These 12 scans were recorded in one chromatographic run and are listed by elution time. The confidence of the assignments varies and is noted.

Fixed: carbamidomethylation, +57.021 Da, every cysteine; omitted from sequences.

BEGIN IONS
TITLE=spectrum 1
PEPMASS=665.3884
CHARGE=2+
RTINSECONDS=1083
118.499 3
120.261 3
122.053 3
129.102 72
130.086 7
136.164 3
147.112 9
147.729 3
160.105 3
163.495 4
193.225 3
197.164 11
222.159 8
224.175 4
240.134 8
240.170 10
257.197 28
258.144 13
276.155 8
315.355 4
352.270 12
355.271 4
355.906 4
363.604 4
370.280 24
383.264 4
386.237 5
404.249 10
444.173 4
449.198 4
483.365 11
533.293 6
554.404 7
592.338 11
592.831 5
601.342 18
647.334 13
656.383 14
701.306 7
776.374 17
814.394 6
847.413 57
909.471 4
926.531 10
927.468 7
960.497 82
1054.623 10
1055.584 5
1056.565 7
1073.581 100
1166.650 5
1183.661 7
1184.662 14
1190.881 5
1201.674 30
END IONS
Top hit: KIIQNTDLKEK
Conf.: 99%
Elemental formula: C58H104N16O19
Error: -3.1 ppm
Protein: histidine kinase (Fjoh_3120, A5FF82)
Position in protein: 1089-1099
Peak assignments:
147.112 → y1
276.155 → y2
404.249 → y3
1201.674 → y10
601.342 → y10^2
355.271 → b3
926.531 → b8
1054.623 → b9
1183.661 → b10
592.338 → b10^2
129.102 → y1-18
130.086 → y1-17
258.144 → y2-18
386.237 → y3-18
592.831 → y10-17^2
224.175 → b2-18
656.383 → p-18^2

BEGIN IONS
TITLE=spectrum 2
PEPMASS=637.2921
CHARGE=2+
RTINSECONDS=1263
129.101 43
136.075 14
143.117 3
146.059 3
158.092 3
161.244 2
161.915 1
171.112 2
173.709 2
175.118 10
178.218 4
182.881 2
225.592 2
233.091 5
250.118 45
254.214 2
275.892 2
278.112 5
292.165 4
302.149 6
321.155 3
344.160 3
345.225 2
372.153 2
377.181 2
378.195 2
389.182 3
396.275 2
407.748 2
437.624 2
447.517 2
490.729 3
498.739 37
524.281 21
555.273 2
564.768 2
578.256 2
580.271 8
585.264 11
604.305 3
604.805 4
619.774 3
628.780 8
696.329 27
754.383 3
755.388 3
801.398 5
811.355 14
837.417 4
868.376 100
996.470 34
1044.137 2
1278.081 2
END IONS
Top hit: NYKGDGDSVYR
Conf.: 99%
Elemental formula: C54H80N16O20
Error: -3.0 ppm
Protein: succinate dehydrogenase (Fjoh_0676, A5FM52)
Position in protein: 85-95
Peak assignments:
175.118 → y1
524.281 → y4
696.329 → y6
811.355 → y7
868.376 → y8
996.470 → y9
498.739 → y9^2
580.271 → y10^2
278.112 → b2
578.256 → b5
158.092 → y1-17
321.155 → y2-17
389.182 → b3-17
250.118 → a2
628.780 → p-17^2
292.165 → internal YK
136.075 → imm(Y)

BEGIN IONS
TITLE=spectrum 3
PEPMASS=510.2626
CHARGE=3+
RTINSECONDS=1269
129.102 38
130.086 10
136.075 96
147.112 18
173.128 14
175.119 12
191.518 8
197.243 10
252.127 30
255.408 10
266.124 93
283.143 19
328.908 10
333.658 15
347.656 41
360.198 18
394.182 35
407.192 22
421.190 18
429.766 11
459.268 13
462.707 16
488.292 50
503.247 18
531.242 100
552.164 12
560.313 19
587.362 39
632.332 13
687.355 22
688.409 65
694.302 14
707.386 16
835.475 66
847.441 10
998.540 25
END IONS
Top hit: HQGAHYFTVGQRK
Conf.: 99%
Elemental formula: C68H101N23O18
Error: -2.3 ppm
Protein: tRNA-specific 2-thiouridylase MnmA (mnmA, A5FHA9)
Position in protein: 266-278
Peak assignments:
147.112 → y1
488.292 → y4
587.362 → y5
688.409 → y6
835.475 → y7
998.540 → y8
632.332 → y11^2
266.124 → b2
394.182 → b4
531.242 → b5
694.302 → b6
347.656 → b6^2
421.190 → b7^2
129.102 → y1-18
130.086 → y1-17
687.355 → y12-18^2
462.707 → b8-18^2
503.247 → a5
136.075 → imm(Y)

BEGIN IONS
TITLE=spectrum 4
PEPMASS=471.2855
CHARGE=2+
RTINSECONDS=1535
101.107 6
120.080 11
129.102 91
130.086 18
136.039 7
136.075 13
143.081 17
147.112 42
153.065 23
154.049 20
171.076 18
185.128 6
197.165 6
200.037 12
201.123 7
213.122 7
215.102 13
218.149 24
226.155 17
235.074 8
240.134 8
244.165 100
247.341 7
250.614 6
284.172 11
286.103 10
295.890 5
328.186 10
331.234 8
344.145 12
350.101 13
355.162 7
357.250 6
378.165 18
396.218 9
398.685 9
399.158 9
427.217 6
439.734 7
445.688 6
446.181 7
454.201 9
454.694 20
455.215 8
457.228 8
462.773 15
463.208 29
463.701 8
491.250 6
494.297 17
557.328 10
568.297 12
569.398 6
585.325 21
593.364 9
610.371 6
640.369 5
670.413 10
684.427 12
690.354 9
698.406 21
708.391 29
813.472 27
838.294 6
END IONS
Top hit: KEDVLLPK
Conf.: 99%
Elemental formula: C43H76N10O13
Error: -3.1 ppm
Protein: Hypothetical lipoprotein (Fjoh_3496, A5FE54)
Position in protein: 18-25
Peak assignments:
147.112 → y1
244.165 → y2
357.250 → y3
569.398 → y5
684.427 → y6
813.472 → y7
585.325 → b5
698.406 → b6
129.102 → y1-18
130.086 → y1-17
226.155 → y2-18
240.134 → b2-18
355.162 → b3-18
455.215 → b4-17
568.297 → b5-17
101.107 → a1
557.328 → a5
670.413 → a6
462.773 → p-17^2
328.186 → internal DVL
344.145 → internal EDV
457.228 → internal EDVL
Probably co-isolated: SM(ox)DVYIAK, charge 2, m/z 471.73; its peaks: y2 218.149, b2 235.074, y3 331.234, b3 350.101, y4 494.297, y5 593.364, y6 708.391

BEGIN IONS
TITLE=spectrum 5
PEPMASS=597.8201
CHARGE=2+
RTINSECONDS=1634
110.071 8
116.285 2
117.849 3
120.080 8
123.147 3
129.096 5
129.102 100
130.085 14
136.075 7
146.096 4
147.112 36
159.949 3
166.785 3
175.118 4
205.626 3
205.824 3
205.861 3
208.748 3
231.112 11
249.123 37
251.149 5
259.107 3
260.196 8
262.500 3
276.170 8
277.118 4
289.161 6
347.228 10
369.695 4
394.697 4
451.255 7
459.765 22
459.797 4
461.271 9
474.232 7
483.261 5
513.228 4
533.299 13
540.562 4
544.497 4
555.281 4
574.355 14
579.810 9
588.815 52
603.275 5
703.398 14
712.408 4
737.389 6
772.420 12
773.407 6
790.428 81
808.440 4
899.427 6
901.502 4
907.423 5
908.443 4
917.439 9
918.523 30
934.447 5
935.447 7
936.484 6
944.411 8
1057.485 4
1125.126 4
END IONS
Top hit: EFKSELNSIK
Conf.: 99%
Elemental formula: C53H87N13O18
Error: -3.0 ppm
Protein: Cell divisionFtsK/SpoIIIE (Fjoh_2112, A5FI23)
Position in protein: 203-212
Peak assignments:
147.112 → y1
260.196 → y2
347.228 → y3
461.271 → y4
574.355 → y5
703.398 → y6
790.428 → y7
918.523 → y8
459.765 → y8^2
533.299 → y9^2
277.118 → b2
935.447 → b8
129.102 → y1-18
130.085 → y1-17
772.420 → y7-18
773.407 → y7-17
901.502 → y8-17
451.255 → y8-17^2
259.107 → b2-18
474.232 → b4-18
603.275 → b5-18
917.439 → b8-18
249.123 → a2
588.815 → p-18^2
276.170 → internal FK
120.080 → imm(F)

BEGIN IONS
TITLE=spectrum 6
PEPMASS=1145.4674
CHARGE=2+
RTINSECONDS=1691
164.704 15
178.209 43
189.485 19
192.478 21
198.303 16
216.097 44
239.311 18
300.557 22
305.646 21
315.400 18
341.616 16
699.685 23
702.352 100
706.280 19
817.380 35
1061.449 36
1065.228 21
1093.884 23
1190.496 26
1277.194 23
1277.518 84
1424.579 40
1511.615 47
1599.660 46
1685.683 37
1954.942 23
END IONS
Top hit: TNSNSTSSSFSEDEDGNELNR
Conf.: 90%
Elemental formula: C88H136N28O44
Error: -2.7 ppm
Protein: Outer membrane protein beta-barrel domain-containing protein (Fjoh_1880, A5FIR1)
Position in protein: 403-423
Peak assignments:
702.352 → y6
817.380 → y7
1061.449 → y9
1190.496 → y10
1277.518 → y11
1424.579 → y12
1511.615 → y13
1685.683 → y15
216.097 → b2

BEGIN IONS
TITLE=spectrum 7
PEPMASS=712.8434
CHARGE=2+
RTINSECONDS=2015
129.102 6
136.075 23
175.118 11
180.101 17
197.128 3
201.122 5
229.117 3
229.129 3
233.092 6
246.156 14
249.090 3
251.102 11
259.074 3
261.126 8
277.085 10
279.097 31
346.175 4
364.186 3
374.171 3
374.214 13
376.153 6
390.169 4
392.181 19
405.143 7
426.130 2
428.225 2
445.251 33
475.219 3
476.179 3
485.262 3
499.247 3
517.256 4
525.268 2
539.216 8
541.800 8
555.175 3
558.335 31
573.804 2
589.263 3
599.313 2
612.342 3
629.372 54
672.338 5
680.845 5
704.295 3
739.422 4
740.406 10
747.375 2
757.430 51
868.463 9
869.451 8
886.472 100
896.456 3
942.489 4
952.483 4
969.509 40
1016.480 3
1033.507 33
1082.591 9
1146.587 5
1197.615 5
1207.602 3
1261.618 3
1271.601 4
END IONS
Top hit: YDIM(ox)EQALAQAR
Conf.: 99%
Elemental formula: C60H97N17O21S
Error: -3.0 ppm
Protein: Polyribonucleotide nucleotidyltransferase (pnp, A5FJZ1)
Position in protein: 521-532
Peak assignments:
175.118 → y1
246.156 → y2
374.214 → y3
445.251 → y4
558.335 → y5
629.372 → y6
757.430 → y7
886.472 → y8
1033.507 → y9
517.256 → y9^2
1146.587 → y10
573.804 → y10^2
1261.618 → y11
279.097 → b2
392.181 → b3
539.216 → b4
229.129 → y2-17
428.225 → y4-17
612.342 → y6-17
740.406 → y7-17
868.463 → y8-18
869.451 → y8-17
969.509 → y9-64
1016.480 → y9-17
485.262 → y9-64^2
1082.591 → y10-64
541.800 → y10-64^2
1197.615 → y11-64
374.171 → b3-18
475.219 → b4-64
251.102 → a2
364.186 → a3
680.845 → p-64^2
201.122 → internal DI-28
229.117 → internal DI
249.090 → internal M(ox)E-28
259.074 → internal M(ox)E-18
261.126 → internal IM(ox)
277.085 → internal M(ox)E
376.153 → internal DIM(ox)
390.169 → internal IM(ox)E
405.143 → internal M(ox)EQ
476.179 → internal M(ox)EQA
136.075 → imm(Y)

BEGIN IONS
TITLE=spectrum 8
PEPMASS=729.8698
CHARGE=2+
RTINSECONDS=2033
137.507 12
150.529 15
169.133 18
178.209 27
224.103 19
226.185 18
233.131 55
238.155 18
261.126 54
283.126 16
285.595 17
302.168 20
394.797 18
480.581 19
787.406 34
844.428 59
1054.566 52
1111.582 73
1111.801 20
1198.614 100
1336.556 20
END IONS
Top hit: M(ox)LSGPLGGDAQIAGR
Conf.: 90%
Elemental formula: C60H103N19O21S
Error: -3.2 ppm
Protein: Methylglyoxal synthase (mgsA, A5FB35)
Position in protein: 62-76
Peak assignments:
787.406 → y8
844.428 → y9
1054.566 → y11
1111.582 → y12
1198.614 → y13
261.126 → b2
233.131 → a2

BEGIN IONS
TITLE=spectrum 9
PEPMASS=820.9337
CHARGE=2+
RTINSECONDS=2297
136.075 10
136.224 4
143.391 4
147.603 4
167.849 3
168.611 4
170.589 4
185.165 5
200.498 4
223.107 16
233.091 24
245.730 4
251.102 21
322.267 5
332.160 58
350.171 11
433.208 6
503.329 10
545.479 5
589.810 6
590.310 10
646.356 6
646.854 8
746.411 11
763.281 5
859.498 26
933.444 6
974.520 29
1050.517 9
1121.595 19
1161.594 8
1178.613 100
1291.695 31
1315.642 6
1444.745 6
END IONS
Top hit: YSVIGFDINETRVK
Conf.: 99%
Elemental formula: C74H117N19O23
Error: -2.5 ppm
Protein: UDP-glucose/GDP-mannose dehydrogenase (Fjoh_0356, A5FN34)
Position in protein: 29-42
Peak assignments:
503.329 → y4
746.411 → y6
859.498 → y7
974.520 → y8
1121.595 → y9
1178.613 → y10
589.810 → y10^2
1291.695 → y11
646.356 → y11^2
251.102 → b2
350.171 → b3
1161.594 → y10-17
233.091 → b2-18
332.160 → b3-18
223.107 → a2
433.208 → internal IGFD
136.075 → imm(Y)
646.854 → y11^2 13C

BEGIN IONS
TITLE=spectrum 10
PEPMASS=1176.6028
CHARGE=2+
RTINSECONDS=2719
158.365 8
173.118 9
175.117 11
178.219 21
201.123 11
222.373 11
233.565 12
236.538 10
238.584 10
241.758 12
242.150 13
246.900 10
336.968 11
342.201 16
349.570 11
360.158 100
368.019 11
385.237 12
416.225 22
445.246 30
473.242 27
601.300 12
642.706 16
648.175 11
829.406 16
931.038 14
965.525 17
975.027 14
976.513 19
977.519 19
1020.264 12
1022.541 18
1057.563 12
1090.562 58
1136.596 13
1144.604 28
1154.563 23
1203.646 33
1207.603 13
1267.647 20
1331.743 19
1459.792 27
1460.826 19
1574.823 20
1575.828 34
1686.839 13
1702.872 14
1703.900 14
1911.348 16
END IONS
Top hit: IMDILQDQKINSFNLVTGM(ox)R
Conf.: 90%
Elemental formula: C101H170N28O32S2
Error: -2.8 ppm
Protein: Outer membrane transport energization protein ExbD (Fjoh_0492, A5FMP3)
Position in protein: 185-204
Peak assignments:
175.117 → y1
1154.563 → y10
1267.647 → y11
360.158 → b3
473.242 → b4
829.406 → b7
416.225 → y4-64
976.513 → y9-64
1090.562 → y10-64
1203.646 → y11-64
1331.743 → y12-64
1459.792 → y13-64
1574.823 → y14-64
445.246 → a4
1144.604 → p-64^2
342.201 → internal DIL
977.519 → y9-64 13C
1575.828 → y14-64 13C

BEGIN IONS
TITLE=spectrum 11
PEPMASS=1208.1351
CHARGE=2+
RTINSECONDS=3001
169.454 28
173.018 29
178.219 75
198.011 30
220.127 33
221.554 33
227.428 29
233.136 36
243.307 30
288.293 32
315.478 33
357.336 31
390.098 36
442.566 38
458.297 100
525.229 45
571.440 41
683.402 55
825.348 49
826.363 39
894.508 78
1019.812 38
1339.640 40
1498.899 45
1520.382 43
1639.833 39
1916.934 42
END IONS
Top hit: (pyro)-QGIQDYHIGSILNVPNPGAPTLK
Conf.: 60%
Peak assignments:
458.297 → y4
683.402 → y7
894.508 → y9
525.229 → b5
825.348 → b7

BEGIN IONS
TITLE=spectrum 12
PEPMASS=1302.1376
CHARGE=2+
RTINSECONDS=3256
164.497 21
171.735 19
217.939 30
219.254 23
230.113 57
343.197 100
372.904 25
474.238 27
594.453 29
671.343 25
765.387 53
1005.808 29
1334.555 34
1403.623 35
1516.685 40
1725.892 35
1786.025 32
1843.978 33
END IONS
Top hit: TQLMIGLGVSSISDSWYGFAQNTK
Conf.: 90%
Elemental formula: C116H179N29O37S
Error: -5.0 ppm
Protein: Coproporphyrinogen-III oxidase (Fjoh_2542, A5FGU6)
Position in protein: 319-342
Peak assignments:
765.387 → y7
1403.623 → y12
230.113 → b2
343.197 → b3
474.238 → b4

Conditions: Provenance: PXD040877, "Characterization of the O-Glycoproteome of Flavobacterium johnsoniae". Sample: Flavobacterium johnsoniae UW101. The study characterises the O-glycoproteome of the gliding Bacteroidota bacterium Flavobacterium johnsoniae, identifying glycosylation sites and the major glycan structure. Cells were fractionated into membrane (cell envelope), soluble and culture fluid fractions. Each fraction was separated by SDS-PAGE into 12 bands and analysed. Sample conditions: strain: UW101; extract: SDS-PAGE gel bands, trypsin digest. Proteolytic enzyme: trypsin. Instrument: Orbitrap Fusion Lumos.